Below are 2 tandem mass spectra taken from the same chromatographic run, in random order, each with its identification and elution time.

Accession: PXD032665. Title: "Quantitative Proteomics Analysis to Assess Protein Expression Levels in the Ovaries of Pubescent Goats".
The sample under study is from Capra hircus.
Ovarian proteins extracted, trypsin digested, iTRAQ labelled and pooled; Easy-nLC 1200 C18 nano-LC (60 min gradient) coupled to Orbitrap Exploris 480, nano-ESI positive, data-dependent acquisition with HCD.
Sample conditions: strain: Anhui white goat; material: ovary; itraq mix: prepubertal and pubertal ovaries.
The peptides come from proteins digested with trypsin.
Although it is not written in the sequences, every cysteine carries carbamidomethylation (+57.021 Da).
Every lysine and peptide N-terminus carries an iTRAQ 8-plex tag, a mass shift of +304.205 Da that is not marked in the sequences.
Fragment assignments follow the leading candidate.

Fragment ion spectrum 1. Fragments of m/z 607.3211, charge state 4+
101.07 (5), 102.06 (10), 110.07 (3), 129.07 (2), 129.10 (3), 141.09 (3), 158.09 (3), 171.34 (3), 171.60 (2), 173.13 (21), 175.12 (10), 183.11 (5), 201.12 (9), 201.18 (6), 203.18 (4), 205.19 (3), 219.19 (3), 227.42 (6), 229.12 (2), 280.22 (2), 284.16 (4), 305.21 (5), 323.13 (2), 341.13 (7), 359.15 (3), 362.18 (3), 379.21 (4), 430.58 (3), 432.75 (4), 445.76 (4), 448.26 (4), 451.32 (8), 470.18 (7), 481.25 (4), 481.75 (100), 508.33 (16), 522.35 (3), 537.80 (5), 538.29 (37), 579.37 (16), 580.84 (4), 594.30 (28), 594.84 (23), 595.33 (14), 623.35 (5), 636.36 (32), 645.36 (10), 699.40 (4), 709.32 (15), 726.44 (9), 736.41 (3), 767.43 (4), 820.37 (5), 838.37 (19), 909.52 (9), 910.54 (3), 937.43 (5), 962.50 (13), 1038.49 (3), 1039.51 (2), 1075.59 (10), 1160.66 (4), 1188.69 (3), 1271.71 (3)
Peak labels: 481.75 b6++, 538.29 b7++, 636.36 b9-H2O++, 594.30 y5, 594.84 b8++, 173.13 int(TV-CO), 838.37 y7, 709.32 y6, 962.50 b6, 645.36 b9++, 1075.59 b7, 175.12 y1, 102.06 imm. E, 201.12 int(TV), 305.21 cleaved tag, 937.43 y8, 101.07 imm. Q, 183.11 int(TV-H2O), 379.21 y3, 1271.71 b9-H2O, 362.18 y3-NH3, 736.41 b11-H2O++, 1038.49 y9, 158.09 y1-NH3, 229.12 int(DI)
Rank 1: MRPASDILTVTVEN[+0.9840]SQGFR
Conf.: 99%
RT (min): 46.1

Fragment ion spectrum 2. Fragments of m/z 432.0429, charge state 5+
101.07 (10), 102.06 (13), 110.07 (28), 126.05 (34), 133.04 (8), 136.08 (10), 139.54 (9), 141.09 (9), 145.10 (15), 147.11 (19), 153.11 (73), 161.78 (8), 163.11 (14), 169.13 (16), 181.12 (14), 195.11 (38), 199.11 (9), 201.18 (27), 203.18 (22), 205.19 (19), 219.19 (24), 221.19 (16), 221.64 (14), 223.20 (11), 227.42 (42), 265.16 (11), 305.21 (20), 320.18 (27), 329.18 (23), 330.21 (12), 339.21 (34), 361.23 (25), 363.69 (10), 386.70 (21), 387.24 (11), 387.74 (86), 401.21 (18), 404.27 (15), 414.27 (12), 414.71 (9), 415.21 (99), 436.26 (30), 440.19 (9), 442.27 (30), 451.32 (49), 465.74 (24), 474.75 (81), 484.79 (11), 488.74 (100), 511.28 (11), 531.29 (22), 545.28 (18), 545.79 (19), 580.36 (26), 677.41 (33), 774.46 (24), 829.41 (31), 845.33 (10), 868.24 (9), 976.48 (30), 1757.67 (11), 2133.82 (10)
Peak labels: 488.74 b6++, 415.21 b5++, 387.74 y4++, 451.32 y1, 195.11 int(PP), 339.21 y3++, 677.41 y3, 829.41 b5, 442.27 b1, 436.26 y5++, 976.48 b6, 110.07 imm. H, 320.18 b3-H2O++, 580.36 y2, 774.46 y4, 329.18 b3++, 386.70 b4++, 305.21 cleaved tag, 545.79 b7++ isotope, 545.28 b7++, 221.64 b1++, 102.06 imm. E, 330.21 y3-H2O++, 414.27 a1, 484.79 y6++, 265.16 b2++, 101.07 imm. Q
Rank 1: HSQN[+0.9840]GFIVPPPPEK
Conf.: 99%
RT (min): 36.9